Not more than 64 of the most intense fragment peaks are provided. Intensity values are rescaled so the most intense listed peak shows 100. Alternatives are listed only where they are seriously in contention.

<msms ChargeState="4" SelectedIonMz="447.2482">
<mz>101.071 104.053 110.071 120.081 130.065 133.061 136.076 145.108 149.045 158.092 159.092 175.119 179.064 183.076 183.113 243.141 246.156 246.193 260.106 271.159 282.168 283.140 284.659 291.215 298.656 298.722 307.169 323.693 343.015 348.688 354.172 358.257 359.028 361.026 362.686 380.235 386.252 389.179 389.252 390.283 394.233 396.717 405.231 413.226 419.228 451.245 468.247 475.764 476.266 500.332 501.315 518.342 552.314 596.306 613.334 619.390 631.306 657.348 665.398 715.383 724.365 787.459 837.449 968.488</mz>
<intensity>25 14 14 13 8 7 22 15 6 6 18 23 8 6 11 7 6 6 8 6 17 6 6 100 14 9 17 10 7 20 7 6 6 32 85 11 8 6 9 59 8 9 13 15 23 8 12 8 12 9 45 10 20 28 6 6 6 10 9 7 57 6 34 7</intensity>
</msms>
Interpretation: (+144.10)-HWQQLMQATQVK(+144.10) (99%)
Calculated monoisotopic mass: 1784.9599 Da
Precursor mass error: +2.1 ppm
Cleavages seen: 10 of 11
Organism: Mus musculus
Precursor neutral mass: 1784.964 Da
Order not fixed by the main ion series: Q7-A8
Matched peaks: 291.215 is y1 | 390.283 is y2 | 518.342 is y3 | 619.390 is y4 | 282.168 is b1 | 468.247 is b2 | 596.306 is b3 | 298.656 is b3(2+) | 724.365 is b4 | 362.686 is b4(2+) | 837.449 is b5 | 419.228 is b5(2+) | 968.488 is b6 | 500.332 is y3-H2O | 501.315 is y3-NH3 | 354.172 is b4-NH3(2+) | 260.106 is int(MQ) | 101.071 is immonium Q | 104.053 is immonium M | 110.071 is immonium H | 159.092 is immonium W | 145.108 is cleaved tag

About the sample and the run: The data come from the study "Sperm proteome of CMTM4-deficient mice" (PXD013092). The sample was obtained from Mus musculus. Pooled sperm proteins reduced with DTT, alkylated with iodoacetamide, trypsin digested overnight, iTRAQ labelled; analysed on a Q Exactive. Experimental condition: material: sperm; itraq mix: Cmtm4 knockout and wild type. Proteolytic enzyme: trypsin. The instrument was Q Exactive.